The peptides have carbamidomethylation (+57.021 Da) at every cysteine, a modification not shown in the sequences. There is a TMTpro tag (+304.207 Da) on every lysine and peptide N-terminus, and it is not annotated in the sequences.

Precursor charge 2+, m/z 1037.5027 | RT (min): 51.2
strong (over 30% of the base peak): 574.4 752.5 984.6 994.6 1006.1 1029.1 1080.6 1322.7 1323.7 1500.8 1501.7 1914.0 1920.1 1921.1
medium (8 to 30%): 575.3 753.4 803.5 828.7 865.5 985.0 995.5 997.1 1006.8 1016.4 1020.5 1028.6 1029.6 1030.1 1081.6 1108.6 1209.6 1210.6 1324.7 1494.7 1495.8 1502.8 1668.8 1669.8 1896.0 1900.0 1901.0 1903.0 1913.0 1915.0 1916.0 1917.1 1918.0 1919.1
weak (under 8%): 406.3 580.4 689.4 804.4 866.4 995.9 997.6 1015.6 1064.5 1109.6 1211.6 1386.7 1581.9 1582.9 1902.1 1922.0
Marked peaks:
y5	574.4
y6	689.4
y7	803.5
y9	1080.6
y10	1209.6
y11	1322.7
y13	1494.7
y14	1581.9
y15	1668.8
b1	406.3
b3	580.4
b5	752.5
b6	865.5
b7	994.6
b8	1108.6
b11	1500.8
b15	1900.0
parent-H2O^2	1028.6
y5 13C	575.3
b5 13C	753.4
y7 13C	804.4
b6 13C	866.4
b7 13C	995.5
y9 13C	1081.6
b8 13C	1109.6
y10 13C	1210.6
y11 13C	1323.7
y13 13C	1495.8
b11 13C	1501.7
y14 13C	1582.9
Shortlist:
1. TSSGDIENYNDATQVR	99%
Formula: C79[13C]7H137N23[15N]2O34
Calculated mass: 2072.9935 Da
Precursor neutral mass: 2072.991 Da
Residues whose order the peaks leave open: G4-D5, A12-V15

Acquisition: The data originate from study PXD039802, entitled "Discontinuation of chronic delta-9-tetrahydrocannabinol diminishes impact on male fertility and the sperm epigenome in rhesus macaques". The material is from Macaca mulatta. Enzyme: trypsin. Mass spectrometer used: Orbitrap Fusion. Fragment tolerance: 0.5 m/z.